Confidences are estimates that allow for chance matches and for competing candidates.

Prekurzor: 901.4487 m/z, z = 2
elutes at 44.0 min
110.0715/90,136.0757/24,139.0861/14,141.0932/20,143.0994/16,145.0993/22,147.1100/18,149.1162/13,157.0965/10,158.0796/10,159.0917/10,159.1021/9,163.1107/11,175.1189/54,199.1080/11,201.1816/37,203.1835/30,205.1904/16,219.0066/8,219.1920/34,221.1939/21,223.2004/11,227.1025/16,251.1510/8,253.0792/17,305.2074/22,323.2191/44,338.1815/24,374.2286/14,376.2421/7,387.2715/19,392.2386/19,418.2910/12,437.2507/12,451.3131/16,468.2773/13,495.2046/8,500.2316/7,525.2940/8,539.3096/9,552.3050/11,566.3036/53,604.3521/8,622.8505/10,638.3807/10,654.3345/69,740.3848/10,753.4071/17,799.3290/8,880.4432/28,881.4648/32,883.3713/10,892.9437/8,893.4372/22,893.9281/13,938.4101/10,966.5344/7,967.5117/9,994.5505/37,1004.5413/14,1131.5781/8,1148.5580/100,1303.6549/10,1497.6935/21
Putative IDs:
1. (itraq8)-SFDPLGAEDEVYR | 99%
Calculated monoisotopic mass: 1800.8837 Da; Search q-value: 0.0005; Protein match: VCBS repeat-containing protein (C7M84_000902, A0A423TV81); Taxon: Penaeus vannamei; Observed mass: 1800.883 Da; Order taken from the database: P4-L5, G6-D9
Matched peaks: 175.12 y1 +R, 338.18 y2 +Y, 437.25 y3 +V, 566.30 y4 +E, 938.41 y8, 1148.56 y10 +PL, 392.24 b1 +(itraq8)-S, 539.31 b2 +F, 654.33 b3 +D, 892.94 prec-NH3++, 136.08 imm(Y)

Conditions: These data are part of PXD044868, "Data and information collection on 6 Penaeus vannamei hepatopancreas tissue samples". The sample was obtained from Penaeus vannamei. Conditions of this sample: material: hepatopancreas; treatment: white spot syndrome virus infection; time: 12 h post infection. The protease here was trypsin. Spectra from Q Exactive HF.